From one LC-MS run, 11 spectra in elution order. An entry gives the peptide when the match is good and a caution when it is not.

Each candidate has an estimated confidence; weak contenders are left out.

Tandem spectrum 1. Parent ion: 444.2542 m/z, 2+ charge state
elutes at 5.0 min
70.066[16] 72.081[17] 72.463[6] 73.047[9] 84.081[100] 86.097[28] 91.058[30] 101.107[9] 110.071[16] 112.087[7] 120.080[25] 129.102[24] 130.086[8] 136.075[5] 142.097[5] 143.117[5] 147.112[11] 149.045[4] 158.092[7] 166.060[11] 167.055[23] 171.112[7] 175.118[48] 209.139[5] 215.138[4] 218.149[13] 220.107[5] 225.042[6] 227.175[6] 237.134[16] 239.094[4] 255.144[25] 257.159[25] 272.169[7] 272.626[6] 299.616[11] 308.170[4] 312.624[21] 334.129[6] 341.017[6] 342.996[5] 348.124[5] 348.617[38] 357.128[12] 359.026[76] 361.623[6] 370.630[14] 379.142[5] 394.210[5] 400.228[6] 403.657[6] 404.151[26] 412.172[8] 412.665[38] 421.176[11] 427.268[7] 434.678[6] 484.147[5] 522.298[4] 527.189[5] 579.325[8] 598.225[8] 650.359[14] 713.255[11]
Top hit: none found

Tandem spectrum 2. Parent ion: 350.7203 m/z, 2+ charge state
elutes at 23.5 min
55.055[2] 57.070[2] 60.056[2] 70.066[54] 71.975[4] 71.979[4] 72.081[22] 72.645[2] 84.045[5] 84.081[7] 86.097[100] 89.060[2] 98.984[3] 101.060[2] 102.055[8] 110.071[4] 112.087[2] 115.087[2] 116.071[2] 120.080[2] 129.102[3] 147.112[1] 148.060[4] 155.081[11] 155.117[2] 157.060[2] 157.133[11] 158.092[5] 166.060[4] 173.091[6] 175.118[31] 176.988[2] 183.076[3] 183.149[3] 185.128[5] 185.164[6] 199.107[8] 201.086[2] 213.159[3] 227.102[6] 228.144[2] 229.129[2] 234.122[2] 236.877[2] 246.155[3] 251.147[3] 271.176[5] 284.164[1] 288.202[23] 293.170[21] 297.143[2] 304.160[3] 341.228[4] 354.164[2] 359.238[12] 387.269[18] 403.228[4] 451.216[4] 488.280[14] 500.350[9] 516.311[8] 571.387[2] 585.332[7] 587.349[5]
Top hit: IALGQAK
Estimated probability: 55%
Annotated peaks:
55.055[2](n/a) 57.070[2](n/a) 60.056[2](n/a) 70.066[54](n/a) 71.975[4](n/a) 71.979[4](n/a) 72.081[22](n/a) 72.645[2](n/a) 84.045[5](immonium Q-NH3) 84.081[7](immonium K-NH3) 86.097[100](immonium L/I) 89.060[2](n/a) 98.984[3](n/a) 101.060[2](n/a) 102.055[8](n/a) 110.071[4](n/a) 112.087[2](n/a) 115.087[2](n/a) 116.071[2](n/a) 120.080[2](n/a) 129.102[3](y1-H2O) 147.112[1](y1) 148.060[4](n/a) 155.081[11](n/a) 155.117[2](n/a) 157.060[2](n/a) 157.133[11](a2) 158.092[5](n/a) 166.060[4](n/a) 173.091[6](n/a) 175.118[31](n/a) 176.988[2](n/a) 183.076[3](n/a) 183.149[3](n/a) 185.128[5](b2) 185.164[6](n/a) 199.107[8](n/a) 201.086[2](n/a) 213.159[3](n/a) 227.102[6](n/a) 228.144[2](n/a) 229.129[2](n/a) 234.122[2](n/a) 236.877[2](n/a) 246.155[3](n/a) 251.147[3](n/a) 271.176[5](n/a) 284.164[1](n/a) 288.202[23](n/a) 293.170[21](n/a) 297.143[2](n/a) 304.160[3](n/a) 341.228[4](n/a) 354.164[2](n/a) 359.238[12](n/a) 387.269[18](n/a) 403.228[4](y4) 451.216[4](n/a) 488.280[14](n/a) 500.350[9](n/a) 516.311[8](y5) 571.387[2](n/a) 585.332[7](n/a) 587.349[5](y6)

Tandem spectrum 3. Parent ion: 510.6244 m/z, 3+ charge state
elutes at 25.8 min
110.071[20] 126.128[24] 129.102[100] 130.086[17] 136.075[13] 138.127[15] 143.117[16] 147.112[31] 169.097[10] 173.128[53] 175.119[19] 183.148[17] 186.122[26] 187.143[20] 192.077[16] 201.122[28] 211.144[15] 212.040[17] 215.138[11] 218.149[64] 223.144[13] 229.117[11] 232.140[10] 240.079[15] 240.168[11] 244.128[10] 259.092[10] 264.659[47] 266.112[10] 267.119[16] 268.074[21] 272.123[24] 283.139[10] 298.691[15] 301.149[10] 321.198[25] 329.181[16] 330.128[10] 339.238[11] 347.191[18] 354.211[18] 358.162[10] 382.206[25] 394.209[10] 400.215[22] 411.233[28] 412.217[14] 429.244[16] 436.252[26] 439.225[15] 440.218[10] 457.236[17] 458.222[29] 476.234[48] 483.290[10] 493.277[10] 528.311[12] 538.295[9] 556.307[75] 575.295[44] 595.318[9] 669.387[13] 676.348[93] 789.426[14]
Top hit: unassigned

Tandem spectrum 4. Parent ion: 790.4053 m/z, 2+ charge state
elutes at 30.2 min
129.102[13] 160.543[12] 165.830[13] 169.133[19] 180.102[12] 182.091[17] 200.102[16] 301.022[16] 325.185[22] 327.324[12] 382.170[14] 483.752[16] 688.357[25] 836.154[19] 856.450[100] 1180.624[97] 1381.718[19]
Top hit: QAAEPVQPAPETVSR
Estimated probability: 90%
Matched intensity: 70%; Bonds covered: 4 of 14; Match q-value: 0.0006
Annotated peaks:
129.102[13](n/a) 160.543[12](n/a) 165.830[13](n/a) 169.133[19](n/a) 180.102[12](n/a) 182.091[17](b2-H2O) 200.102[16](b2) 301.022[16](n/a) 325.185[22](PVQ internal) 327.324[12](n/a) 382.170[14](b4-H2O) 483.752[16](y9-H2O++) 688.357[25](y6) 836.154[19](n/a) 856.450[100](y8) 1180.624[97](y11) 1381.718[19](n/a)

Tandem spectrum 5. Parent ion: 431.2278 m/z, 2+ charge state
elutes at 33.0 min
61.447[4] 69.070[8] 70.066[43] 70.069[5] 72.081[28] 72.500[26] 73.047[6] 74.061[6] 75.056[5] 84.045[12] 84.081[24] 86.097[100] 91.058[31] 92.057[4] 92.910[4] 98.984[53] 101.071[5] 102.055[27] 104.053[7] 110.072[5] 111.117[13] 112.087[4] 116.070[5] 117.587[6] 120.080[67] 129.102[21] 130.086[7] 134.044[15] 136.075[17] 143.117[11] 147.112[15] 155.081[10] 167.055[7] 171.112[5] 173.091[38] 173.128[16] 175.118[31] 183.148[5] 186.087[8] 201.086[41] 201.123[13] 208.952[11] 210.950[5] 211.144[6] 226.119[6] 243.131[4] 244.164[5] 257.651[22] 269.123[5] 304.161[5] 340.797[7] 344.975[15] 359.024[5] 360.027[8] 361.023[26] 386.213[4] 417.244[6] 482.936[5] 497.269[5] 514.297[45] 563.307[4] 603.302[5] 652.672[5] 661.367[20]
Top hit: AEFPIER
Estimated probability: 70%
Annotated peaks:
61.447[4](n/a) 69.070[8](n/a) 70.066[43](immonium P) 70.069[5](n/a) 72.081[28](n/a) 72.500[26](n/a) 73.047[6](n/a) 74.061[6](n/a) 75.056[5](n/a) 84.045[12](immonium E-H2O) 84.081[24](n/a) 86.097[100](immonium L/I) 91.058[31](n/a) 92.057[4](n/a) 92.910[4](n/a) 98.984[53](n/a) 101.071[5](n/a) 102.055[27](immonium E) 104.053[7](n/a) 110.072[5](n/a) 111.117[13](n/a) 112.087[4](immonium R-NH3) 116.070[5](n/a) 117.587[6](n/a) 120.080[67](immonium F) 129.102[21](n/a) 130.086[7](n/a) 134.044[15](n/a) 136.075[17](n/a) 143.117[11](n/a) 147.112[15](n/a) 155.081[10](n/a) 167.055[7](n/a) 171.112[5](n/a) 173.091[38](a2) 173.128[16](n/a) 175.118[31](y1) 183.148[5](PI-CO internal) 186.087[8](n/a) 201.086[41](b2) 201.123[13](n/a) 208.952[11](n/a) 210.950[5](n/a) 211.144[6](PI internal) 226.119[6](n/a) 243.131[4](IE internal) 244.164[5](n/a) 257.651[22](y4++) 269.123[5](n/a) 304.161[5](y2) 340.797[7](n/a) 344.975[15](n/a) 359.024[5](n/a) 360.027[8](n/a) 361.023[26](n/a) 386.213[4](n/a) 417.244[6](y3) 482.936[5](n/a) 497.269[5](y4-NH3) 514.297[45](y4) 563.307[4](n/a) 603.302[5](n/a) 652.672[5](n/a) 661.367[20](y5)

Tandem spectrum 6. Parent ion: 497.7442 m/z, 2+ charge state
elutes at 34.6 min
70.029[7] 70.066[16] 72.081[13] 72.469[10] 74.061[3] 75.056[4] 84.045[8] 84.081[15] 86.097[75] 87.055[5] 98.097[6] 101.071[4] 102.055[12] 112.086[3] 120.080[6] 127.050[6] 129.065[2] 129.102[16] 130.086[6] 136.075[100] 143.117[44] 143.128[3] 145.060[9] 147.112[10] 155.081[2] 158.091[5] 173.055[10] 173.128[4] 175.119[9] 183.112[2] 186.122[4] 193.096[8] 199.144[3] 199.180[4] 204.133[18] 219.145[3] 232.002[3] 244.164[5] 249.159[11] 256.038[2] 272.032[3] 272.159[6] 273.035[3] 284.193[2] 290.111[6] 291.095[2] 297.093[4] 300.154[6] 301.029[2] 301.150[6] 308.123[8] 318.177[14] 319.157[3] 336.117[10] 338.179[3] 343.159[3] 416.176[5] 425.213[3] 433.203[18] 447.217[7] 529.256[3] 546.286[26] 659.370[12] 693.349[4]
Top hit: unassigned

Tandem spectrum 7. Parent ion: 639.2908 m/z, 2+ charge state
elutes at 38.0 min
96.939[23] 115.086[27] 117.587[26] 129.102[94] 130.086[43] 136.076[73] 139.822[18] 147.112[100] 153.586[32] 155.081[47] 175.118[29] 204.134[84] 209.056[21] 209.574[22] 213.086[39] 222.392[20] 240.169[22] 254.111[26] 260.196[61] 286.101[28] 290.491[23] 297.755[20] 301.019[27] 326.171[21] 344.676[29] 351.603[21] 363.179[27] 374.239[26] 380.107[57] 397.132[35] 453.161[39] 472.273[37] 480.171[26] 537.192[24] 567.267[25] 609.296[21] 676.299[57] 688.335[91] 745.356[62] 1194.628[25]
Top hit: none found

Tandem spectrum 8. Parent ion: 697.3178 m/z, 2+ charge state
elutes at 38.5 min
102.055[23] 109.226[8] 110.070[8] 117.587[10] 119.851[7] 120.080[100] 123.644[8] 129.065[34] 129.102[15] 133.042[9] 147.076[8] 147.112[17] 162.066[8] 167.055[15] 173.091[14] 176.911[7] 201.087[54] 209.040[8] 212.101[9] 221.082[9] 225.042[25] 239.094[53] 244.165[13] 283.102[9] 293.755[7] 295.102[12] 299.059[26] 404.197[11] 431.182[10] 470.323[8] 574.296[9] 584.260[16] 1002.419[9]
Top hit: no confident match

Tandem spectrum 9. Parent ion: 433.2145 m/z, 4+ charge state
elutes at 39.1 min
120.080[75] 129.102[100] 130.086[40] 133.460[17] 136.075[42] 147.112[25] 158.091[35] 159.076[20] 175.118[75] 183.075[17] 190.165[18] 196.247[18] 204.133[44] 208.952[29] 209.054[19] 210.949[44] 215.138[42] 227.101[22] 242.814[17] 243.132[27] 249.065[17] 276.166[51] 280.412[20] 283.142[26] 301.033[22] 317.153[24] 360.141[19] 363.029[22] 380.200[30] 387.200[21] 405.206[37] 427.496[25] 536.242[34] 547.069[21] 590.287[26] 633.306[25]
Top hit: IEGKDPLTGGEPMETR
Estimated probability: 90%
Matched intensity: 30%; Bonds covered: 6 of 15; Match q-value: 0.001
Annotated peaks:
120.080[75](n/a) 129.102[100](n/a) 130.086[40](n/a) 133.460[17](n/a) 136.075[42](n/a) 147.112[25](n/a) 158.091[35](y1-NH3) 159.076[20](n/a) 175.118[75](y1) 183.075[17](n/a) 190.165[18](n/a) 196.247[18](n/a) 204.133[44](n/a) 208.952[29](n/a) 209.054[19](n/a) 210.949[44](n/a) 215.138[42](a2) 227.101[22](n/a) 242.814[17](n/a) 243.132[27](b2) 249.065[17](n/a) 276.166[51](y2) 280.412[20](n/a) 283.142[26](n/a) 301.033[22](n/a) 317.153[24](y5++) 360.141[19](n/a) 363.029[22](n/a) 380.200[30](n/a) 387.200[21](y3-H2O) 405.206[37](y3) 427.496[25](n/a) 536.242[34](y4) 547.069[21](n/a) 590.287[26](n/a) 633.306[25](n/a)

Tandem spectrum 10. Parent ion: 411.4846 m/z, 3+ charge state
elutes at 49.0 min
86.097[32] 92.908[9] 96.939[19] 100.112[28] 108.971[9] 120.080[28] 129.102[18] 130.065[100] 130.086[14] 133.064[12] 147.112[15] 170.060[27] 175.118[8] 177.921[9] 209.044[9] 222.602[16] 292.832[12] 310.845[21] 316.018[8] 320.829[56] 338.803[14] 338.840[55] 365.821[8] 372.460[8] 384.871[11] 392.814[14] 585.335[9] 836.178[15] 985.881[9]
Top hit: none found

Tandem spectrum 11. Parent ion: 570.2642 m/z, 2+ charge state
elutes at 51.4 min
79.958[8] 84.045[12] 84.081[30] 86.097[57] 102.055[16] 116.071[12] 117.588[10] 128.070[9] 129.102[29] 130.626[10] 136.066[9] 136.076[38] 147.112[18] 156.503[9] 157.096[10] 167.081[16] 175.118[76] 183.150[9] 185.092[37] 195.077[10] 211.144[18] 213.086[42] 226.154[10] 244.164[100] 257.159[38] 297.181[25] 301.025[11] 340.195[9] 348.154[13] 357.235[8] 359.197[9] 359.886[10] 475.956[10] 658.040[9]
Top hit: none found

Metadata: The origin of the sample is Nitrospira moscoviensis. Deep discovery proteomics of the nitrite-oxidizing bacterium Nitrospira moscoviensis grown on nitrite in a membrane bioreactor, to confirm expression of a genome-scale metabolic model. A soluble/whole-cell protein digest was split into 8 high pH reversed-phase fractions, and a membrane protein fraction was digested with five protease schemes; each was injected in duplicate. Sample details: run type: fraction series; strain: M-1; genome: NZ_CP011801.1; material: cells; medium: NOB mineral salts medium with nitrite; setting: membrane bioreactor, steady state; extract: soluble protein fraction, high pH reversed-phase fractionated; fraction: high pH fraction 2. The proteins had been digested by trypsin. Mass spectrometer: Q Exactive.